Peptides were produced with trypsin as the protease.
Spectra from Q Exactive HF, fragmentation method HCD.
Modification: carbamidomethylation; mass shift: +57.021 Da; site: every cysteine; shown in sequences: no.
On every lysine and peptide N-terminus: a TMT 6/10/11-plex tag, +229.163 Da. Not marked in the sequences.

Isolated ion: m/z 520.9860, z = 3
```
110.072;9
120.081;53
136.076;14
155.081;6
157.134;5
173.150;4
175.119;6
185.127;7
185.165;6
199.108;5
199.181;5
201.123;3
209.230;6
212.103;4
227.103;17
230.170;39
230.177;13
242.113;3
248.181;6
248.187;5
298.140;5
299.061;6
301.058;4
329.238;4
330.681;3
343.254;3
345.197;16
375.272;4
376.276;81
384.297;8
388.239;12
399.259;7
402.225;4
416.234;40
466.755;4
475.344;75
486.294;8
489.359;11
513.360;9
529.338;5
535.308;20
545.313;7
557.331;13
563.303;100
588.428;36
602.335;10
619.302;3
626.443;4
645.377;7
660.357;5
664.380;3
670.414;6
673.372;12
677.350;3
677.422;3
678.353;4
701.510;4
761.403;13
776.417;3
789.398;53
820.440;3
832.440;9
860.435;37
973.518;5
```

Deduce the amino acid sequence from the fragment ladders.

Precursor at m/z 520.9860 and 3+, hence neutral mass 1559.936 Da.

Starting from water plus a proton (19.018), the y series reads from the C-terminus:
y1 376.276: +357.258 = K(+229.16)
y2 475.344: +99.068 = V
y3 588.428: +113.084 = L/I
y4 701.510: +113.082 = L/I
Interval from the last y ion to the full peptide (MH+): 859.43 = an open gap

b ladder, read from the N-terminal end, beginning with a proton (1.007):
b1 345.197: +344.190 = D with the terminal +229.16
b2 416.234: +71.037 = A
b3 563.303: +147.069 = F
b4 660.357: +97.054 = P
b5 789.398: +129.041 = E
b6 860.435: +71.037 = A
b7 973.518: +113.083 = L/I
Delta mass, final b ion to full peptide (MH+ minus water): 569.41 = an open gap

The peptide DAFPEAIIVK is the match, with a theoretical mass of 1559.933 Da. The steps do not tell L from I, so the letters chosen there are not shown by the ladders.

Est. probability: 99%
Peak annotations: 563.303 b3, 376.276 y1, 475.344 y2, 789.398 b5, 120.081 immonium F, 416.234 b2, 230.170 intact tag, 860.435 b6, 588.428 y3, 535.308 a3, 227.103 int PE, 345.197 b1, 761.403 a5, 388.239 a2, 832.440 a6, 185.127 int AI, 157.134 int AI-28, 973.518 b7, 199.108 int PE-28, 660.357 b4, 298.140 int PEA, 701.510 y4